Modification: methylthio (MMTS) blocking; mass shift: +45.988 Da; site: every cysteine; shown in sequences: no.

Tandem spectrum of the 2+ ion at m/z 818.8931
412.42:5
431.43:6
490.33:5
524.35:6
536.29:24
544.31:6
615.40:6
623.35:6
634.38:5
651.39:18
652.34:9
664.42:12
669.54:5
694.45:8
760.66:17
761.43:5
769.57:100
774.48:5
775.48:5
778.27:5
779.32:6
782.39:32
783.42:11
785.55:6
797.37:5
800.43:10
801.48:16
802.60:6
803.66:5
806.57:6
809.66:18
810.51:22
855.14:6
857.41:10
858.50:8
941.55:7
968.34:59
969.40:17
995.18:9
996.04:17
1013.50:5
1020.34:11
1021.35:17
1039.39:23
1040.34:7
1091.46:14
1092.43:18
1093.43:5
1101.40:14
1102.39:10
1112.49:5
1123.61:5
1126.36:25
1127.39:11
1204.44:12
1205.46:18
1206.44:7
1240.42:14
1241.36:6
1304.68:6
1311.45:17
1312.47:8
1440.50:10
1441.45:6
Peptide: VPEANSAWMDTFIR - very high
Mass error: +0.1 ppm | Intensity explained: 55% | Protein's organism: Bemisia tabaci | Order not fixed by the main ion series: T11-R14
Peaks accounted for: 769.57 -> y13++, 968.34 -> y7, 782.39 -> y6, 1126.36 -> y9, 536.29 -> y4, 1039.39 -> y8, 651.39 -> y5, 809.66 -> parent-H2O++, 1311.45 -> y11, 1021.35 -> y8-H2O, 1240.42 -> y10, 1101.40 -> b10, 783.42 -> y6 isotope, 1127.39 -> y9 isotope, 1102.39 -> b10 isotope, 1440.50 -> y12, 652.34 -> y5 isotope, 1312.47 -> y11 isotope, 1040.34 -> y8 isotope, 1241.36 -> y10 isotope, 1441.45 -> y12 isotope, 855.14 -> b8

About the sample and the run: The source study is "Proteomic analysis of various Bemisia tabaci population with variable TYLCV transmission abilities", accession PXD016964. Taxon: Bemisia tabaci. Sample details: material: whole adult insects; medium: cotton seedlings. The digest was prepared with trypsin. MS instrument: LTQ Orbitrap Velos. Fragments were measured at unit resolution, so match them within 0.5 m/z.